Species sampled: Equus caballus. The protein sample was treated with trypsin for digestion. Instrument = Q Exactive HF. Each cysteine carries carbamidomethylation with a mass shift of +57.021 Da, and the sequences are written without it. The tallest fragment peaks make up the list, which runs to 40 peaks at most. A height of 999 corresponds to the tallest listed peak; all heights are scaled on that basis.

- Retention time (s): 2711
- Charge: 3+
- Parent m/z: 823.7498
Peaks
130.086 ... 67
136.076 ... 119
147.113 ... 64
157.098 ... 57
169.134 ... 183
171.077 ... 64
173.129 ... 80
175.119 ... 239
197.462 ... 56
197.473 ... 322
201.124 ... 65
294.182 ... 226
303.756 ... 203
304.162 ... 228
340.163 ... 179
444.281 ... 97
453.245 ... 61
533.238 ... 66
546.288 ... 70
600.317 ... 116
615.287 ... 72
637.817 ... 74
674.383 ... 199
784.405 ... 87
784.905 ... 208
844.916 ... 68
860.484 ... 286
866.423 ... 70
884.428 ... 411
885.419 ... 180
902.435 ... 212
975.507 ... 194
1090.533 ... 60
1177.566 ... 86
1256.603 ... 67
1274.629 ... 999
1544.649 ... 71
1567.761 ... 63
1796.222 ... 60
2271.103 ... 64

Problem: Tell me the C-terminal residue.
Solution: That is arginine (R).

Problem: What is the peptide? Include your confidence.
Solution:
  IPNQFQSSPPVPSDDSVKIEER (prob. 0.99)

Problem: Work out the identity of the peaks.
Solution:
ion	m/z
y1 +R	175.119
y2 +E	304.162
y4 +IE	546.288
y5 +K	674.383
y7 +SV	860.484
y8 +D	975.507
y9 +D	1090.533
y10 +S	1177.566
y11 +P	1274.629
y11++	637.817
y14++ +PPV	784.405
b4	453.245
b5 +F	600.317
b8 +QSS	902.435
y11-H2O	1256.603
b8-H2O	884.428
b8-NH3	885.419
int(PPV)	294.182
int(PNQ)	340.163
int(PNQFQ)	615.287

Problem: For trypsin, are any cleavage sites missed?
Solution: After K18; 1 in total.

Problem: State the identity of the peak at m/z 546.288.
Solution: The annotation at m/z 546.288 is y4, which stands for the last 4 residues (IEER), charge 1+.

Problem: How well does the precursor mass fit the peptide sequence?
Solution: Using the theoretical m/z of 823.7467, one obtains an error of +3.7 ppm.